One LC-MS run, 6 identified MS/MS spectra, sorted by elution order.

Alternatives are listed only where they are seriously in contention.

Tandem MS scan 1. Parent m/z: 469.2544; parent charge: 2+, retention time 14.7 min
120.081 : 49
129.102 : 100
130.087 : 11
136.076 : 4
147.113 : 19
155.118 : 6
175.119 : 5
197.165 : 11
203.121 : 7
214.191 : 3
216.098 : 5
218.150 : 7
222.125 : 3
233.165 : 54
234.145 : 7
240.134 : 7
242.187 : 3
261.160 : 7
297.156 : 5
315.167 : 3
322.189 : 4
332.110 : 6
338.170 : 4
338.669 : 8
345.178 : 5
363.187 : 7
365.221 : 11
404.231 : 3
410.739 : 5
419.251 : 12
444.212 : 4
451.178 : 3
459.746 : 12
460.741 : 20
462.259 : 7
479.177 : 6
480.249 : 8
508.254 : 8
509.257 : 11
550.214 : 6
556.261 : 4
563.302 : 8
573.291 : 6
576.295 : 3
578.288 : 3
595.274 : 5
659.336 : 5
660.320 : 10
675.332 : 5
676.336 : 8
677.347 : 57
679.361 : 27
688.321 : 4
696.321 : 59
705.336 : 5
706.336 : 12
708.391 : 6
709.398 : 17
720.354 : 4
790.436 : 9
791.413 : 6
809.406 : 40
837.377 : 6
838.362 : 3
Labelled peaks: {"129.102": "y1-H2O", "696.321": "y6", "120.081": "Imm-F", "809.406": "y7", "460.741": "p-NH3++", "147.113": "y1", "130.087": "y1-NH3", "365.221": "y3", "480.249": "y4", "218.150": "y2", "573.291": "b5", "479.177": "int TDDF", "332.110": "int TDD", "595.274": "y5", "556.261": "b5-NH3", "720.354": "b6", "242.187": "b2", "214.191": "a2"}
Proposed sequence: KITDDFAK (prob. 99%)
Further peaks fit a co-eluting peptide: FINTVESK/2 at m/z 469.25, with y2 234.145, b2 261.160, y3 363.187, y4 462.259, y5 563.302, y6 677.347, y7 790.436

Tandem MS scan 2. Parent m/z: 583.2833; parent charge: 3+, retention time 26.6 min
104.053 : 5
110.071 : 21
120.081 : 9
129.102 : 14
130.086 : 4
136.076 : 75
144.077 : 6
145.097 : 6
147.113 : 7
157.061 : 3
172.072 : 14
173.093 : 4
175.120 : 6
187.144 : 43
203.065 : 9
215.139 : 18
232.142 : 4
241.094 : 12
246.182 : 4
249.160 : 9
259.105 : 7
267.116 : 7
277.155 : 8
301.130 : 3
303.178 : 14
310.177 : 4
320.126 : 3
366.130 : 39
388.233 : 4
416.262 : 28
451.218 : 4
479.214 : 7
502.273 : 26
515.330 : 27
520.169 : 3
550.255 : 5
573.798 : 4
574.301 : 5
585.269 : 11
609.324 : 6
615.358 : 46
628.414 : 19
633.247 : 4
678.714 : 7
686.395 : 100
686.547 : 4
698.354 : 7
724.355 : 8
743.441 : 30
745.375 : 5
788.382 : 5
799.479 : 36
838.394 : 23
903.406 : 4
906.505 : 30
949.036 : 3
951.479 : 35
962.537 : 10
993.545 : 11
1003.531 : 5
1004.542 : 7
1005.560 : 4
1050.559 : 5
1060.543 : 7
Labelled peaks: {"136.076": "Imm-Y", "129.102": "y1-H2O", "585.269": "y5", "120.081": "Imm-F", "147.113": "y1", "698.354": "y6", "145.097": "a2", "104.053": "Imm-M", "788.382": "y15++", "310.177": "y2", "130.086": "y1-NH3", "173.093": "b2", "903.406": "b10"}
Proposed sequence: TADGKGSTANFISGMYK (prob. 90%)

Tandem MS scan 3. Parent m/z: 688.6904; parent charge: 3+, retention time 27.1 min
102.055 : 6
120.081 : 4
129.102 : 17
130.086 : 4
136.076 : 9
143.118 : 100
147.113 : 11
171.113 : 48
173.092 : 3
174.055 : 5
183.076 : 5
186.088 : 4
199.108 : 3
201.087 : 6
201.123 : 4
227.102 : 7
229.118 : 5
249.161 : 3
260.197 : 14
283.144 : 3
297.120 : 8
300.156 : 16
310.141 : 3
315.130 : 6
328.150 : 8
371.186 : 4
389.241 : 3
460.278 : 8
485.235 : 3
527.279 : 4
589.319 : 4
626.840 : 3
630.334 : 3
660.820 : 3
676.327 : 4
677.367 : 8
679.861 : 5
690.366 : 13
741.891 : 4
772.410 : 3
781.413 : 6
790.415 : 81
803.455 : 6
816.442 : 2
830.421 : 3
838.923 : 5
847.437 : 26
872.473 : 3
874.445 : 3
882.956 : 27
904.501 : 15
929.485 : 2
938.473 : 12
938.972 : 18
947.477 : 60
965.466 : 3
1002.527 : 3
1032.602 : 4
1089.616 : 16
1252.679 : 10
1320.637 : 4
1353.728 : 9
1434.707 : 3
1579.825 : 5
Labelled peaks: {"143.118": "a2", "790.415": "y14++", "947.477": "y17++", "171.113": "b2", "882.956": "y16++", "847.437": "y15++", "938.972": "y17-NH3++", "129.102": "y1-H2O", "300.156": "b3", "1089.616": "y10", "904.501": "y8", "260.197": "y2", "690.366": "y6", "938.473": "y17-H2O++", "147.113": "y1", "1252.679": "y11", "1353.728": "y12", "136.076": "Imm-Y", "677.367": "y12++", "460.278": "y4", "328.150": "int PET", "297.120": "int EAN-H2O", "227.102": "int PE", "201.087": "int EA", "781.413": "y14-H2O++", "315.130": "int EAN", "102.055": "Imm-E", "803.455": "y7", "183.076": "int EA-H2O", "838.923": "y15-NH3++", "229.118": "int VE", "1579.825": "y14", "130.086": "y1-NH3", "589.319": "y5", "741.891": "y13++", "1032.602": "y9", "676.327": "int PETYGK", "186.088": "int AN", "201.123": "int VE-CO", "626.840": "y11++", "173.092": "int EA-CO", "199.108": "int PE-CO", "485.235": "b5", "874.445": "y16-NH3++", "310.141": "int PET-H2O", "389.241": "y3"}
Proposed sequence: AVEANPETYGKTITEAELK (prob. 99%)

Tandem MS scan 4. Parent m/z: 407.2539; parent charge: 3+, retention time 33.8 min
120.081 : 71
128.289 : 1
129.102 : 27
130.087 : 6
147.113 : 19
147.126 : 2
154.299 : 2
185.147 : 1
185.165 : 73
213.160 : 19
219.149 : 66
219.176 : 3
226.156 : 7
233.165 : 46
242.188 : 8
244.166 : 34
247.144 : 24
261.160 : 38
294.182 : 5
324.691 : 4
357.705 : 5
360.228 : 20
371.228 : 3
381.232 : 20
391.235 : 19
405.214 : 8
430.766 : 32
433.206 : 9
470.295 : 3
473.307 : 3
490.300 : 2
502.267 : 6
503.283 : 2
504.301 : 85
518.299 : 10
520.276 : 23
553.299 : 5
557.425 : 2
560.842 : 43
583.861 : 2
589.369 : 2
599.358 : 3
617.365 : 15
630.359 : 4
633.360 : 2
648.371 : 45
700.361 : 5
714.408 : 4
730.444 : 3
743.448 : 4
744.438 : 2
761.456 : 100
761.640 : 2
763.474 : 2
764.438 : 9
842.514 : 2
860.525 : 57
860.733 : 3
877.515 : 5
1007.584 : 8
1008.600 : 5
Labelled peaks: {"761.456": "y6", "504.301": "y8++", "185.165": "a2", "120.081": "Imm-F", "219.149": "int FV-CO", "860.525": "y7", "233.165": "int LF-CO", "648.371": "y5", "560.842": "y9++", "261.160": "int LF", "244.166": "y2", "430.766": "y7++", "129.102": "y1-H2O", "247.144": "int FV", "520.276": "y4", "381.232": "y6++", "360.228": "b3", "391.235": "y3", "213.160": "b2", "147.113": "y1", "518.299": "int LKEF", "1007.584": "y8", "242.188": "int LK", "405.214": "int KEF", "226.156": "y2-H2O", "502.267": "y4-H2O", "130.087": "y1-NH3", "743.448": "y6-H2O", "324.691": "y5++", "630.359": "y5-H2O", "371.228": "int LKE", "470.295": "int VLKE", "842.514": "y7-H2O"}
Proposed sequence: VLFVLKEFPK (prob. 99%)

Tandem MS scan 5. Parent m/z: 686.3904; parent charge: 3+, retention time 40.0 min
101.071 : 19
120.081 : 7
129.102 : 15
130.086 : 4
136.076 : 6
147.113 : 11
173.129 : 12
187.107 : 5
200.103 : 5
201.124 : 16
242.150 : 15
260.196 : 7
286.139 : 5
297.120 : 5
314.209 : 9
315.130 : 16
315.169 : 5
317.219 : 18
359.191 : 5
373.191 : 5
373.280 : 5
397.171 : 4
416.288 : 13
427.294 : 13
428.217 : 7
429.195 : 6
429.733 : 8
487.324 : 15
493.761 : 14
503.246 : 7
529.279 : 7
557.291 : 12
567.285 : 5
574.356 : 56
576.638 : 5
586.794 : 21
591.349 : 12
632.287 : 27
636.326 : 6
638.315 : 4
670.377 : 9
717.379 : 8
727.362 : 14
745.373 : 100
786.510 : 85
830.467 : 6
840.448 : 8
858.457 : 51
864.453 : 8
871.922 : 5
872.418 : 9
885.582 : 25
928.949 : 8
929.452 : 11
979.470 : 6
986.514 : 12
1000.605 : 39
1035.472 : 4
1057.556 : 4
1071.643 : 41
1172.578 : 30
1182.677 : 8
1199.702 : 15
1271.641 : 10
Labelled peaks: {"745.373": "b7", "786.510": "y8", "574.356": "y6", "858.457": "b8", "1071.643": "y11", "1000.605": "y10", "1172.578": "b11", "632.287": "b6", "885.582": "y9", "586.794": "b11++", "101.071": "Imm-Q", "317.219": "y3", "315.130": "int QAD", "1199.702": "y12", "242.150": "int IQ", "487.324": "y5", "129.102": "y1-H2O", "493.761": "b9++", "727.362": "b7-H2O", "416.288": "y4", "591.349": "y12-H2O++", "986.514": "b9", "147.113": "y1", "1271.641": "b12", "717.379": "a7", "429.733": "b8++", "840.448": "b8-H2O", "1182.677": "y12-NH3", "529.279": "b10++", "428.217": "int IQAD", "503.246": "b5", "260.196": "y2", "830.467": "a8", "636.326": "b12++", "429.195": "int GEEI", "200.103": "int QA", "373.191": "b7++", "286.139": "int ADV", "1057.556": "b10", "130.086": "y1-NH3"}
Proposed sequence: TSKGEEIIQADVVLSAVGIK (prob. 99%)
Further peaks fit a co-eluting peptide: VTNSIQHLEYSFADAFSK/3 at m/z 686.34, with b2 201.124, b3 315.169, y6 638.315, y8 872.418, y9 1035.472

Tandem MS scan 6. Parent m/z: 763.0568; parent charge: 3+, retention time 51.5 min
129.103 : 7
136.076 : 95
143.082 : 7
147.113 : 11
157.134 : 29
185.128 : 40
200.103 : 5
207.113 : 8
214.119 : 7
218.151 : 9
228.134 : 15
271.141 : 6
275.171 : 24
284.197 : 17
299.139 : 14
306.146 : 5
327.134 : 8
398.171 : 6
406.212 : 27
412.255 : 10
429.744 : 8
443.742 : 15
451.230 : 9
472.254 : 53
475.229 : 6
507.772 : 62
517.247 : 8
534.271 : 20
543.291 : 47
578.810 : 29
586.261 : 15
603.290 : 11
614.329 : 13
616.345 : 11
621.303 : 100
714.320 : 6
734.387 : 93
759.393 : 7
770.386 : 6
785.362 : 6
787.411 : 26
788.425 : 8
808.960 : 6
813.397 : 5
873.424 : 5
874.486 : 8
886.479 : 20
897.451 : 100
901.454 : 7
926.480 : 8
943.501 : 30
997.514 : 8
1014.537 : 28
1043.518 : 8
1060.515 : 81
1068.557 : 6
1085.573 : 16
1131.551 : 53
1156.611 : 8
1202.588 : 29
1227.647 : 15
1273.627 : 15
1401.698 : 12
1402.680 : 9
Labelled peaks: {"897.451": "y8", "621.303": "y6", "136.076": "Imm-Y", "734.387": "y7", "1060.515": "y9", "1131.551": "y10", "185.128": "b2", "943.501": "b10", "1202.588": "y11", "157.134": "a2", "1014.537": "b11", "406.212": "y4", "787.411": "b8", "275.171": "y3", "886.479": "b9", "534.271": "y5", "284.197": "b3", "1085.573": "b12", "1227.647": "b14", "1273.627": "y12", "228.134": "int VQ", "299.139": "int YY-CO", "603.290": "y6-H2O", "147.113": "y1", "616.345": "b6", "412.255": "b4", "218.151": "y2", "997.514": "b11-NH3", "1156.611": "b13", "517.247": "y5-NH3", "327.134": "int YY", "926.480": "b10-NH3", "129.103": "y1-H2O", "143.082": "int AA", "214.119": "int NV", "271.141": "int GNV", "398.171": "int AYY", "770.386": "b8-NH3", "1068.557": "b12-NH3", "200.103": "int GAA", "306.146": "int AAY"}
Proposed sequence: AIVQGFGNVGAAAAYYLSQMGAK (prob. 99%)

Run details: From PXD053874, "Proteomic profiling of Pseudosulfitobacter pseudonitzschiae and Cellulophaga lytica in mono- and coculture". Species in the dataset: Cellulophaga lytica and Pseudosulfitobacter pseudonitzschiae. The study examines how coculture on agar affects the proteomes of the marine bacteria Pseudosulfitobacter pseudonitzschiae SW and Cellulophaga lytica PlyA2, which interact through microbial hitchhiking. Monocultures of each strain and cocultures were grown on rich marine agar, with four biological replicate plates per condition, and analysed by label-free shotgun proteomics. Sample details: material: cells from agar colonies; medium: RMAR agar (1.2% agar). The proteins had been digested by trypsin. Acquisition details: instrument Orbitrap Exploris 480, fragmentation HCD.